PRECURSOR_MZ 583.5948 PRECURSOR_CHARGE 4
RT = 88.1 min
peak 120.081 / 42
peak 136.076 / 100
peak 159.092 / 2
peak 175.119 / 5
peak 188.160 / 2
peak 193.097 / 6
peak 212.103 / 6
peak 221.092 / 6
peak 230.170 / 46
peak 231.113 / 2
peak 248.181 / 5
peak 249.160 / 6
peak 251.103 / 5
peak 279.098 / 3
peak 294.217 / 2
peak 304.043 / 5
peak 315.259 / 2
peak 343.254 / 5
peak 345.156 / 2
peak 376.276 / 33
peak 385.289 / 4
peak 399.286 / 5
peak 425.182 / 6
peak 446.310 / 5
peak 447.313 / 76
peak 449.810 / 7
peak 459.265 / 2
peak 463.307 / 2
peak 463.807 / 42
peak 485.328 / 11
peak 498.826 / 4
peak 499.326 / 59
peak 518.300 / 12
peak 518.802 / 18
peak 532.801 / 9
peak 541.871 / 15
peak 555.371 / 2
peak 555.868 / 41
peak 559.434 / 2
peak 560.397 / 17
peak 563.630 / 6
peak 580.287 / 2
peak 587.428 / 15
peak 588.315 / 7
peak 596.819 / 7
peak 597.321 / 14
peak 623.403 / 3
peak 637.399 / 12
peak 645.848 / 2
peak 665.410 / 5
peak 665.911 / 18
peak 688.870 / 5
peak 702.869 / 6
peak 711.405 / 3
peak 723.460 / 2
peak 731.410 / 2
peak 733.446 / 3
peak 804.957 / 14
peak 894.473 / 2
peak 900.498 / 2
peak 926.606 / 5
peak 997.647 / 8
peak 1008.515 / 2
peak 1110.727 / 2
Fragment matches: immonium Y 136.076 | y2 447.313 | b5++ 499.326 | whole tag 230.170 | b4++ 463.807 | b6++ 555.868 | y1 376.276 | b8++ 665.911 | y3 560.397 | b1 587.428 | b10++ 804.957 | b7++ 637.399 | b5 997.647 | int YG 221.092 | int YG-CO 193.097 | int YD-CO 251.103 | b3++ 399.286 | b4 926.606 | int YD 279.098 | a1 559.434 | b6 1110.727 | y4 723.460 | b1++ 294.217
Top candidate: (tmt)-K(tmt)PLEALYGYDYLAK(tmt), probability 99%
Mods: a TMT 6/10/11-plex tag on the N-terminus, a TMT 6/10/11-plex tag on K1 and a TMT 6/10/11-plex tag on K14
Monoisotopic mass: 2330.3495 Da
Mass error: +0.3 ppm
Matched intensity: 67%
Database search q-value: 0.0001
Protein's organism: Mus musculus
Order taken from the database: P2-L3, Y9-D10

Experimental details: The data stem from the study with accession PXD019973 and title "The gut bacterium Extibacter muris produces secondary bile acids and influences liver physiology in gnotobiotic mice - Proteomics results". The sample originates from Mus musculus. Sample details: material: liver. Enzyme: trypsin. The instrument was Q Exactive HF.